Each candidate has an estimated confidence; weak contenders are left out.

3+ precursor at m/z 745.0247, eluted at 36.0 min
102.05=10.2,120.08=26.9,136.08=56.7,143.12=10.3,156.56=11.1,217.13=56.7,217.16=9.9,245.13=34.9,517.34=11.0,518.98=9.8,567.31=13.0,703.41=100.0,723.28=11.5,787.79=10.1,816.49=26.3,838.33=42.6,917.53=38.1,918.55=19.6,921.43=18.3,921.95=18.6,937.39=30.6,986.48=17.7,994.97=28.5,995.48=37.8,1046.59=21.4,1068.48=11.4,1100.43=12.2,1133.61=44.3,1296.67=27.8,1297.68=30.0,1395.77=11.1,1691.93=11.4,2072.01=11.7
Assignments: imm(E) = 102.05; imm(F) = 120.08; imm(Y) = 136.08; a2 = 217.13; b2 = 245.13; y4 = 517.34; y10(2+) = 567.31; y6 = 703.41; y7 = 816.49; b7 = 838.33; y8 = 917.53; y16(2+) = 921.43; b8 = 937.39; y17(2+) = 994.97; y17(2+) M+1 = 995.48; y9 = 1046.59; y10 = 1133.61; y11 = 1296.67; y12 = 1395.77
Peptide call: PFFSDEDVYSETLGETIKR (confidence 99%)
Modifications: none; Molecular formula: C100H149N23O35; Calculated mass: 2232.0586 Da; Precursor mass error: -2.9 ppm; Matched intensity: 77%; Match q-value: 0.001; Organism: Eubacterium maltosivorans; Precursor neutral mass: 2232.052 Da; Cleavage: one end was not made by the enzyme

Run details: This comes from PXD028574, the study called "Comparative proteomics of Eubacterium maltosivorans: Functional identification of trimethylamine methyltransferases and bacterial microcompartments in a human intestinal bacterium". Source organism: Eubacterium maltosivorans. Digested with trypsin. Peptides were fragmented with HCD and the spectra were recorded on Orbitrap Exploris 480.